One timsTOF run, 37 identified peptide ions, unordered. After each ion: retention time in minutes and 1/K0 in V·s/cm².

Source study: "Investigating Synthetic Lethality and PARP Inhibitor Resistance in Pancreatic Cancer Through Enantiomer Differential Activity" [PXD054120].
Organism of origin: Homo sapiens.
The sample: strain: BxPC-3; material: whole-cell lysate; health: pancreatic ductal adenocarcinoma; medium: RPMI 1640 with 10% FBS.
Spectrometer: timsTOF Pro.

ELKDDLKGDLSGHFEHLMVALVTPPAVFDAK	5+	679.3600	53.5	1.000
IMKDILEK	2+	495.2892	21.9	0.860
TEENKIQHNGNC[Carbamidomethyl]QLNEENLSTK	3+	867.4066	18.6	0.956
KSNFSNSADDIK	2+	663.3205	15.0	0.981
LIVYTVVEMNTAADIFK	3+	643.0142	58.8	0.915
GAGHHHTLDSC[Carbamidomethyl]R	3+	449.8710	5.9	0.770
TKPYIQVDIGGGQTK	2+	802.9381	27.0	1.059
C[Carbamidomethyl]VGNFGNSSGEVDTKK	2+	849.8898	17.4	1.075
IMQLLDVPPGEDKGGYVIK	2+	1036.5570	39.7	1.267
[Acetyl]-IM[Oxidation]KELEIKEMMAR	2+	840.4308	15.4	1.082
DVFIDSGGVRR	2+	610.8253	24.3	0.904
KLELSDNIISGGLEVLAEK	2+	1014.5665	49.1	1.222
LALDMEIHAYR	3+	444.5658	58.2	0.776
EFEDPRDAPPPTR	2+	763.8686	20.9	1.014
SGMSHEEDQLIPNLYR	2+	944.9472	35.3	1.119
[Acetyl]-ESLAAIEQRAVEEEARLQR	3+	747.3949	46.7	0.976
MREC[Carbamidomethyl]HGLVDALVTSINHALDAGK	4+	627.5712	48.4	0.960
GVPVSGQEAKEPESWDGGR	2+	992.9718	24.3	1.178
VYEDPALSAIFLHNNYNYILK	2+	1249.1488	50.4	1.348
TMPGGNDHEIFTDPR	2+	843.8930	26.3	1.079
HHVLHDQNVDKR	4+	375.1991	7.3	0.722
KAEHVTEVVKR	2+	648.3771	7.6	0.967
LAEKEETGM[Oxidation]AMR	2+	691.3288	14.5	0.982
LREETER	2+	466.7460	9.6	0.814
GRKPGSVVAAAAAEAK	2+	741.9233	16.9	1.005
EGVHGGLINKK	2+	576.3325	11.6	0.922
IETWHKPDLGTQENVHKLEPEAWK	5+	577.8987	30.5	0.896
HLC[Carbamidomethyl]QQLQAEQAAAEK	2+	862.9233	20.1	1.112
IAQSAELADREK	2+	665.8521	15.4	1.010
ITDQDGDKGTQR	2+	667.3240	10.2	0.929
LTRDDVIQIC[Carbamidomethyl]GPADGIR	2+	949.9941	33.3	1.137
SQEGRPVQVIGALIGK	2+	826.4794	37.3	1.091
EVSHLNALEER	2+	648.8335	20.5	0.946
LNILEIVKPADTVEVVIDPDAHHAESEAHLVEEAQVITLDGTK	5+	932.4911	52.9	1.130
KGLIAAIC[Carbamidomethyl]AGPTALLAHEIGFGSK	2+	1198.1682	48.5	1.304
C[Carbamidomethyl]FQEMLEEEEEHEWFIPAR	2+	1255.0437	47.9	1.316
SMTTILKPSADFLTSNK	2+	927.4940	37.9	1.147